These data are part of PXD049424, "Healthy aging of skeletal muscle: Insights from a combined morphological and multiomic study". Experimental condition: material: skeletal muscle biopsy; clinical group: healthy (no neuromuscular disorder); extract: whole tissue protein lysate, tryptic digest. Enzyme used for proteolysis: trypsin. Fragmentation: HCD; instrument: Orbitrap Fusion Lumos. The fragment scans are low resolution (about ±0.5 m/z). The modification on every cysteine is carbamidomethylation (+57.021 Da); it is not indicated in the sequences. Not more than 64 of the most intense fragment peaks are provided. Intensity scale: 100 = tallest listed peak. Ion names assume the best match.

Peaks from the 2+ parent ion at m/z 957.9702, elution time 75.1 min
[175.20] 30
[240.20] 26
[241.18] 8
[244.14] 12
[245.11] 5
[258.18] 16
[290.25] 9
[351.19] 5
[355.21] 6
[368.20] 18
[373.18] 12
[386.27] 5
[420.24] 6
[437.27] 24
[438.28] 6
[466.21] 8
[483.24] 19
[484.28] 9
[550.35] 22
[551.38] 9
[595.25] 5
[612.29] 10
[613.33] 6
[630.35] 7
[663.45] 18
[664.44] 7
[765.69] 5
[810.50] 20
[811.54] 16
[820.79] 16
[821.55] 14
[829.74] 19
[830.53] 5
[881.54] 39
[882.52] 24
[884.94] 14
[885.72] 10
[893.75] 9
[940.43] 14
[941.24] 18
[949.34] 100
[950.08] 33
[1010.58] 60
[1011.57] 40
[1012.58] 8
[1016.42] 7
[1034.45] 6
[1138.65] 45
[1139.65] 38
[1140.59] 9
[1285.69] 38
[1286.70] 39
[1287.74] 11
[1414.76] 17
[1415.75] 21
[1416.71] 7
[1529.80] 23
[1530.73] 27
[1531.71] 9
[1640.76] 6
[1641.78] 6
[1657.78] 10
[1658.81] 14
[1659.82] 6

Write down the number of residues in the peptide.
A total of 15 residues.

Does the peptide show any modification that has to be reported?
No, none.

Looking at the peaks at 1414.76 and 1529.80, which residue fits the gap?
Gap of 115.04 observed, consistent with residue mass 115.03 for aspartate (D).

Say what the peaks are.
* 175.20 = y1
* 240.20 = b2-H2O
* 258.18 = b2
* 290.25 = y2
* 368.20 = b3-H2O
* 386.27 = b3
* 420.24 = y3-NH3
* 437.27 = y3
* 438.28 = y3 13C
* 483.24 = b4-H2O
* 550.35 = y4
* 551.38 = y4 13C
* 612.29 = b5-H2O
* 630.35 = b5
* 663.45 = y5
* 664.44 = y5 13C
* 765.69 = y12++
* 810.50 = y6
* 829.74 = y13++
* 881.54 = y7
* 882.52 = y7 13C
* 893.75 = y14++
* 949.34 = precursor-H2O++
* 1010.58 = y8
* 1011.57 = y8 13C
* 1016.42 = b8-H2O
* 1034.45 = b8
* 1138.65 = y9
* 1139.65 = y9 13C
* 1285.69 = y10
* 1414.76 = y11
* 1529.80 = y12
* 1530.73 = y12 13C
* 1640.76 = y13-NH3
* 1641.78 = y13-NH3 13C
* 1657.78 = y13

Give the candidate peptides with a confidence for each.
{"EQQDEFKEAFLLFDR": 0.99}